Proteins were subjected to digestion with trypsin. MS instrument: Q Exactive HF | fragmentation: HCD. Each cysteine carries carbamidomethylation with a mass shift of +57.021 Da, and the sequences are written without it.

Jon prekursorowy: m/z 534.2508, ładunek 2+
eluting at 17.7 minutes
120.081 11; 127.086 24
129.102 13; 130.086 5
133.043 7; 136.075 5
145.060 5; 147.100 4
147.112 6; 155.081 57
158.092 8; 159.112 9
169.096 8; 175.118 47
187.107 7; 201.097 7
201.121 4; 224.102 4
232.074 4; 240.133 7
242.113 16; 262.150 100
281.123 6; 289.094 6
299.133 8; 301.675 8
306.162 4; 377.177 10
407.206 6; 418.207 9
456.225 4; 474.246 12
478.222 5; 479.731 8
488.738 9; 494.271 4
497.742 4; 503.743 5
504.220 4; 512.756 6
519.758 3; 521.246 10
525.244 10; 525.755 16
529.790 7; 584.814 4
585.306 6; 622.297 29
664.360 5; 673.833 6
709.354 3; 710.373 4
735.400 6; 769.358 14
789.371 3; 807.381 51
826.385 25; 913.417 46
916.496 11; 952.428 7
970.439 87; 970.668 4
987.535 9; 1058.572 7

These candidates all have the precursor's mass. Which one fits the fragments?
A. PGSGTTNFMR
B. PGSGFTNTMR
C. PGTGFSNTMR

B, that is, PGSGFTNTMR. Count the b and y ions that match: 9 for A, 12 for B and 7 for C.

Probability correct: 99%
Peak labels: 120.08 immonium F, 127.09 a2+, 145.06 internal GS, 155.08 b2+, 158.09 y1-NH3+, 175.12 y1+, 224.10 b3-H2O+, 242.11 b3+, 281.12 b4-H2O+, 299.13 b4+, 306.16 y2+, 407.21 y3+, 504.22 y4-NH3+, 521.25 y4+, 525.24 parent-H2O++, 622.30 y5+, 769.36 y6+, 826.39 y7+, 913.42 y8+, 952.43 y9-H2O+, 970.44 y9+